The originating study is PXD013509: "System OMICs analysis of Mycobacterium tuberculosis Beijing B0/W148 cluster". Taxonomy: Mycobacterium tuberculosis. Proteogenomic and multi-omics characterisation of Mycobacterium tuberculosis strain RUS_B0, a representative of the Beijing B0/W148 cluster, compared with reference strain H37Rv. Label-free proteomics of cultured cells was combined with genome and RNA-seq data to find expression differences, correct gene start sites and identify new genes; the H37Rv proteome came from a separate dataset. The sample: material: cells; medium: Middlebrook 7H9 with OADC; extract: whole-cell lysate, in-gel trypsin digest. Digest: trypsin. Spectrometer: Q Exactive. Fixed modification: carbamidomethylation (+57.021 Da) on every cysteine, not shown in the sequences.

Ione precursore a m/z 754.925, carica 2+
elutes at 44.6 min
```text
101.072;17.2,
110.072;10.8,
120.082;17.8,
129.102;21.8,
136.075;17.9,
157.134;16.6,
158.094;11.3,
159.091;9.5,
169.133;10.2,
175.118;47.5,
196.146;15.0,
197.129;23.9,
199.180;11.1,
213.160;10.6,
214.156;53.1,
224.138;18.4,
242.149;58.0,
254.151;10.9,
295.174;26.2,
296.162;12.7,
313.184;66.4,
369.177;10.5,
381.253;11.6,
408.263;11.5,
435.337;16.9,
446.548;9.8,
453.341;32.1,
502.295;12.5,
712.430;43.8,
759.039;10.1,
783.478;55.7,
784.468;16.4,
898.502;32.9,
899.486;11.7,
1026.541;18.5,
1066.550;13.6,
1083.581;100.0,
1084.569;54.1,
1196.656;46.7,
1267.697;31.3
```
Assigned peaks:
y1	175.118
y4	502.295
y6	712.430
y7	783.478
y8	898.502
y9	1026.541
y10	1083.581
y11	1196.656
y12	1267.697
b2	242.149
b3	313.184
y1-NH3	158.094
y10-NH3	1066.550
b2-H2O	224.138
b3-H2O	295.174
b3-NH3	296.162
b4-H2O	408.263
a1	101.072
a2	214.156
Candidate: QLAIGQDAPIEVVR
Confidence in the match: firm, 99%
Calculated mass: 1507.8358 Da | Intensity explained: 66% | Backbone bonds with an ion: 9 of 13 | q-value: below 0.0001 | Protein: Probable serine protease HtrA1 (htrA1, O06291) | Stretches of unproven order: Q1-L2, P9-I10, E11-V13